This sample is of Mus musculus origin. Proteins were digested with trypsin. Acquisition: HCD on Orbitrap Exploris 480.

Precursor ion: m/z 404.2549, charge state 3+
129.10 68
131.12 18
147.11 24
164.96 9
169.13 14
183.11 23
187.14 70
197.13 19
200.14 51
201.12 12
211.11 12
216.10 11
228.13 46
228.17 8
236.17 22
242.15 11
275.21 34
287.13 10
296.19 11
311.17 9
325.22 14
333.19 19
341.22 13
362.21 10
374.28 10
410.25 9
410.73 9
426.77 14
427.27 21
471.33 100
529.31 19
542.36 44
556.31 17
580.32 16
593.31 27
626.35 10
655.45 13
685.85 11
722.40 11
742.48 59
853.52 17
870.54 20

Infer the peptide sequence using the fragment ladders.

With a charge of 3+, the precursor at m/z 404.2549 amounts to 1209.743 Da as a neutral molecule.

y ions, from the C-terminus, starting at water plus a proton (19.018):
y1 147.11: +128.09 = K
y2 275.21: +128.10 = K
y3 374.28: +99.07 = V
y4 471.33: +97.05 = P
y5 542.36: +71.03 = A
y6 655.45: +113.09 = L/I
y7 742.48: +87.03 = S
y8 870.54: +128.06 = Q
Subtract the last y ion from the whole peptide (MH+): 340.21 = an unread stretch

The b-ion series, read from the N-terminus, with a start of 1.007 (one proton):
b2 228.13: +227.12 = a gap that could be A + R, or L/I + N, or Q + V
b3 341.22: +113.09 = L/I
b5 556.31: +215.09 = a gap that could be N + T, or Q + S

Combined: (227.12 Da)LQSLAPVKK. These steps give only the mass of each gap. Any L could be I.

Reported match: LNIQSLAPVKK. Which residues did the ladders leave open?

The gap of 227.12 is LN, calculated 227.127.
The whole peptide comes to 1209.745 Da, against 1209.743 measured.

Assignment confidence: 99%
Explained peaks:
147.11: y1
275.21: y2
374.28: y3
471.33: y4
236.17: y4 2+
542.36: y5
655.45: y6
742.48: y7
870.54: y8
228.13: b2
341.22: b3
556.31: b5
129.10: y1-H2O
853.52: y8-NH3
426.77: y8-H2O 2+
427.27: y8-NH3 2+
211.11: b2-NH3
200.14: a2
169.13: internal PV-CO
183.11: internal SL-H2O
197.13: internal PV
201.12: internal SL
216.10: internal QS
228.17: internal VK
242.15: internal IQ
325.22: internal PVK